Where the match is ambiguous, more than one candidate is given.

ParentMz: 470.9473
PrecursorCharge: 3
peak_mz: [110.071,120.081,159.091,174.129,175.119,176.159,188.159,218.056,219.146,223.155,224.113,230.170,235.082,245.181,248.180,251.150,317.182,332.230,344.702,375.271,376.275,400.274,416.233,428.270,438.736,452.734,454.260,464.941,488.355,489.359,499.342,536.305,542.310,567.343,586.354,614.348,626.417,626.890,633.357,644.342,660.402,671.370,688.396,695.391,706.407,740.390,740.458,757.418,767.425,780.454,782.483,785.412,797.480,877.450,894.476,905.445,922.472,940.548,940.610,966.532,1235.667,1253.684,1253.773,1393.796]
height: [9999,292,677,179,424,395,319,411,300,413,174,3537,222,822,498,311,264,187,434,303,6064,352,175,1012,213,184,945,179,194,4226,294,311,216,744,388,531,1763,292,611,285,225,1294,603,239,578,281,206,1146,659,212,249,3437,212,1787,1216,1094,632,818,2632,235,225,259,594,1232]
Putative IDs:
#1 (+229.16)-PTWGNHLK(+229.16) (prob. 0.99)
Elemental formula: C60[13C]8H105N15[15N]2O15
Calculated monoisotopic mass: 1409.8185 Da
Error: +1.1 ppm
Bond coverage: 6 of 7
Protein's organism: Nematostella vectensis
Residues whose order the peaks leave open: P1-T2
Fragment ions: 110.071 (imm(H)), 159.091 (imm(W)), 223.155 (internal HL-CO), 230.170 (intact tag), 245.181 (y_2++), 251.150 (internal HL), 376.275 (y_1), 400.274 (a_2), 428.270 (b_2), 452.734 (b_6-H2O++), 464.941 (prec-H2O+++), 489.359 (y_2), 586.354 (a_3), 614.348 (b_3), 626.417 (y_3), 671.370 (b_4), 740.458 (y_4), 757.418 (a_5), 780.454 (y_5-NH3), 785.412 (b_5), 797.480 (y_5), 894.476 (a_6), 905.445 (b_6-NH3), 922.472 (b_6), 966.532 (y_6-NH3)

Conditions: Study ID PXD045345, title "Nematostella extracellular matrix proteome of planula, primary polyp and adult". Source organism: Nematostella vectensis. For digestion, trypsin was used. What were the spectra measured on? Q Exactive.